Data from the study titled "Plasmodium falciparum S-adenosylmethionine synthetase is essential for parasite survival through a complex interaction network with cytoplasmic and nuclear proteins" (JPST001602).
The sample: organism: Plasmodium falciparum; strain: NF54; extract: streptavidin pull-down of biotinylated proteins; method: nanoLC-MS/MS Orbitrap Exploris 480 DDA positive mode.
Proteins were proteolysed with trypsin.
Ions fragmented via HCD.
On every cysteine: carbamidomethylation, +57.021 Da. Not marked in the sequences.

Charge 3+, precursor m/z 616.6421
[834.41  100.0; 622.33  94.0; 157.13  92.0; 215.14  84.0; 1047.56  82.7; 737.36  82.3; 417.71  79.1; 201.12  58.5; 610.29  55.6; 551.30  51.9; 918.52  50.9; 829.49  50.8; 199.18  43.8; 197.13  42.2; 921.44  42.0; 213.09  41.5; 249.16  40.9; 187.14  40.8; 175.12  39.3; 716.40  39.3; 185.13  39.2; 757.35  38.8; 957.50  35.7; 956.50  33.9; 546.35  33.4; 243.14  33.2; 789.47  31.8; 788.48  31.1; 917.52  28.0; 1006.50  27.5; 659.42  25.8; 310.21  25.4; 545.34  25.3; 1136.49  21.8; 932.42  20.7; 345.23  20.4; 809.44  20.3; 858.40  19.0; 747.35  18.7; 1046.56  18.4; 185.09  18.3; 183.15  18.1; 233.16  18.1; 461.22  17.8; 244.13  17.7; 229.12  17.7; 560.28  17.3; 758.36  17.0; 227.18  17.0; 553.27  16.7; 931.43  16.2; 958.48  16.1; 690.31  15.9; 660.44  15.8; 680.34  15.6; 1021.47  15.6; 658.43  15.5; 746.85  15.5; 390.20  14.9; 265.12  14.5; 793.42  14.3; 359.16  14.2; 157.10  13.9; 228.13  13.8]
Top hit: ELILDKDYTFGYNEK 99%
Chemical formula: C85H126N18O28
Mass error: +3.0 ppm
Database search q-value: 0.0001
Stretches of unproven order: E1-L2, D5-K6, N13-K15
Peaks accounted for: {"215.14": "a2", "243.14": "b2", "390.20": "y3", "553.27": "y4", "610.29": "y5", "690.31": "y11++", "746.85": "y12++", "747.35": "y12++ isotope", "757.35": "y6", "809.44": "b7-H2O", "858.40": "y7", "1021.47": "y8", "1136.49": "y9"}